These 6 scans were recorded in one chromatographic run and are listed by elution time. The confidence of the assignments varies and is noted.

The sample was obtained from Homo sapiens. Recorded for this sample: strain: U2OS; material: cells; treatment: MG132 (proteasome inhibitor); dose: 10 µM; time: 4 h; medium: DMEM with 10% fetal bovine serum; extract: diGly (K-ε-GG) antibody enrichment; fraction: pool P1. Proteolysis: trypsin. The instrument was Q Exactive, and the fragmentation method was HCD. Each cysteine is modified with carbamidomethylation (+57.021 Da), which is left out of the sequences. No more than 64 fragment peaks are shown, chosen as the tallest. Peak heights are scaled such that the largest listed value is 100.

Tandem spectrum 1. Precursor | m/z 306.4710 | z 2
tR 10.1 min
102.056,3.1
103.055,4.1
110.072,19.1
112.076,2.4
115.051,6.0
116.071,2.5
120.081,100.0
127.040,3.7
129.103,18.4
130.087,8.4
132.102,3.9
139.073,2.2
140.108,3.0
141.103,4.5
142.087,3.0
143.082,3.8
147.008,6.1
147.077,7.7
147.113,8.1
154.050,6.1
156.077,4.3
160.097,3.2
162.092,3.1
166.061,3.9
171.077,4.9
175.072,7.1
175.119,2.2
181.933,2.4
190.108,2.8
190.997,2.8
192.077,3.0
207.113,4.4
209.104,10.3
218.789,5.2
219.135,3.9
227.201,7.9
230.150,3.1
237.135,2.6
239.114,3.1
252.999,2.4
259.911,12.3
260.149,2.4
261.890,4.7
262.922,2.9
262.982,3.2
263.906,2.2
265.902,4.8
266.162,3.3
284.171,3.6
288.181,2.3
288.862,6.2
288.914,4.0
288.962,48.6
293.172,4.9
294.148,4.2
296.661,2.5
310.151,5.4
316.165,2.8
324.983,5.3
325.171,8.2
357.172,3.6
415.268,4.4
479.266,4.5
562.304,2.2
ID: no reliable match
Measured neutral mass: 610.927 Da

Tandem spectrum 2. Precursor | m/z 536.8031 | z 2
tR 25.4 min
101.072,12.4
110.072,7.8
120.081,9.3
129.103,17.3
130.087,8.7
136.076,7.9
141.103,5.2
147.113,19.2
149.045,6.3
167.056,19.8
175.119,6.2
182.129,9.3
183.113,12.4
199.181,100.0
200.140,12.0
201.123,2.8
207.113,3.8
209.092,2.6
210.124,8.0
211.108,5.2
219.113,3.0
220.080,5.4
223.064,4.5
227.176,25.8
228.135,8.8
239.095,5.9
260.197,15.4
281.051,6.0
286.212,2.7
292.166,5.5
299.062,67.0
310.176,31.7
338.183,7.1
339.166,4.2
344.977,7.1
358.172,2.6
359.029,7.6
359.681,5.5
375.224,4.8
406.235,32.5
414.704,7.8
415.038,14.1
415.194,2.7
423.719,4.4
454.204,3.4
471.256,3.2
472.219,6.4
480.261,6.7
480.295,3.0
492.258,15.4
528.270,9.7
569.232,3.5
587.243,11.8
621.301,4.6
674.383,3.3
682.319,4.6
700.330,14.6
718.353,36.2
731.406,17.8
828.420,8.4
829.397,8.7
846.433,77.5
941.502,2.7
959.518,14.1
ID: NLDK(+114.04)DILK
P(correct): 60%
Measured neutral mass: 1071.592 Da
Interpreted peaks: y_1-H2O = 129.10, y_1-NH3 = 130.09, y_1 = 147.11, a_2 = 200.14, b_2-H2O = 210.12, b_2-NH3 = 211.11, b_2 = 228.14, y_2 = 260.20, b_5-H2O = 682.32, b_5 = 700.33

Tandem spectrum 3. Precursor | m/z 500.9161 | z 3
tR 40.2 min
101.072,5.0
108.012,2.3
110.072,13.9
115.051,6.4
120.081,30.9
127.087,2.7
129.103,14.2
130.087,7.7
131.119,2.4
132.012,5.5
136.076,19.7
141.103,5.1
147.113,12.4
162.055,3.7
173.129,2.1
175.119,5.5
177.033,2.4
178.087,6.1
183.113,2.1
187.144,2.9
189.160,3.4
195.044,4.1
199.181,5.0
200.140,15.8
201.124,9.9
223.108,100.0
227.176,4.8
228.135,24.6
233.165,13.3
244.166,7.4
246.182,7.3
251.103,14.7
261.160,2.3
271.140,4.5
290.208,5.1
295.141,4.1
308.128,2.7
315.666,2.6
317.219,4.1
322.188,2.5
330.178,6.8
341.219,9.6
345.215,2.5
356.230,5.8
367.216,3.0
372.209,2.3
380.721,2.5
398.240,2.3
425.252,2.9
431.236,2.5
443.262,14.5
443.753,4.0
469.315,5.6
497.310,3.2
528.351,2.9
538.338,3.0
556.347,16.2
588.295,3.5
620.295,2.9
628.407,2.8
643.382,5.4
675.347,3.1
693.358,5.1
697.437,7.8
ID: no confident match
Measured neutral mass: 1499.726 Da

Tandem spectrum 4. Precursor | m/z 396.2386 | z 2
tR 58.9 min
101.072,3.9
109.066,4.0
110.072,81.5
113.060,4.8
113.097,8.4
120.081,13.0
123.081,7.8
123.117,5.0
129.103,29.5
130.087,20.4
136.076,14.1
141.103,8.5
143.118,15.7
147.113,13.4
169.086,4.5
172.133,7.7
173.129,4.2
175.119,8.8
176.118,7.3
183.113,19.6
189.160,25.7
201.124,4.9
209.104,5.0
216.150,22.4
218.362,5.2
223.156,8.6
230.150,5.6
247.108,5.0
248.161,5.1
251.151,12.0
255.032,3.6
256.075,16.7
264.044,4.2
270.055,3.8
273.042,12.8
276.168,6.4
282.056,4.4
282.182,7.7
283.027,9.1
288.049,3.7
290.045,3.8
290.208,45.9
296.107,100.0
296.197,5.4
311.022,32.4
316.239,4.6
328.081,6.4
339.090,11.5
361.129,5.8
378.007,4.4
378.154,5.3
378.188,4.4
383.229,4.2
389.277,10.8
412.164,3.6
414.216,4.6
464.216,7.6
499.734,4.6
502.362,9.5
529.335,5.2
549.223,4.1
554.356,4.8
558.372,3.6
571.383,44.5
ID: unknown
Measured neutral mass: 790.463 Da

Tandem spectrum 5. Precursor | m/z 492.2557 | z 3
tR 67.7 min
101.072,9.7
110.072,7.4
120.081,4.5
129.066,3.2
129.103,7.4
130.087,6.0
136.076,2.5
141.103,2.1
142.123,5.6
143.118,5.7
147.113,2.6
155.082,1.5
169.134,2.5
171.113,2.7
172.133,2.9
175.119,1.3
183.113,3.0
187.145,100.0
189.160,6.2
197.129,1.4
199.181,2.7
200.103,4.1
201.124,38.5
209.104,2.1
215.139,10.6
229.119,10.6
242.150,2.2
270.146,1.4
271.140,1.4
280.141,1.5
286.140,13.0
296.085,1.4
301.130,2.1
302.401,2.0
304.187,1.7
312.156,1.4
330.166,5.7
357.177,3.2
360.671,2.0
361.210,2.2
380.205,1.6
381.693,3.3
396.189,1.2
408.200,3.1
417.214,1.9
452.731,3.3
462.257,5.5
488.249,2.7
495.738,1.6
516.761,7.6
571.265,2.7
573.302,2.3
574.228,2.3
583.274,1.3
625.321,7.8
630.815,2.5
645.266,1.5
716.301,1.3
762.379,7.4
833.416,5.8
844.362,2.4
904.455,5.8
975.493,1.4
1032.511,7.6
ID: unidentified
Measured neutral mass: 1473.745 Da

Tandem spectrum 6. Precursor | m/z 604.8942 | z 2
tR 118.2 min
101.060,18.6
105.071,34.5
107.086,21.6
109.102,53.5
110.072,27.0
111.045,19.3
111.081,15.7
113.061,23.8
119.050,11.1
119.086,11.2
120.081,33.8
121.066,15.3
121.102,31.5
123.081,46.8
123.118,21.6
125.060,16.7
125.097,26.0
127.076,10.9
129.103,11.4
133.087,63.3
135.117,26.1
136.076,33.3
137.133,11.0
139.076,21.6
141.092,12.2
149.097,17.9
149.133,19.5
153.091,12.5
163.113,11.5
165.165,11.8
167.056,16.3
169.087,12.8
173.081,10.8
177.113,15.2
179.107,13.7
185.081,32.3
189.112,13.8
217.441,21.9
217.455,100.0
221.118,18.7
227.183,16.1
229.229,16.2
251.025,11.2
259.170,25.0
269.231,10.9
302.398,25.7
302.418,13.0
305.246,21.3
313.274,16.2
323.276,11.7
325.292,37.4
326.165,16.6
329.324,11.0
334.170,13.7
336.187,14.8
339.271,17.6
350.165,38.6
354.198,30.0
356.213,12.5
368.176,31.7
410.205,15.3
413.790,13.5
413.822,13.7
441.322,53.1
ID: not identified
Measured neutral mass: 1207.774 Da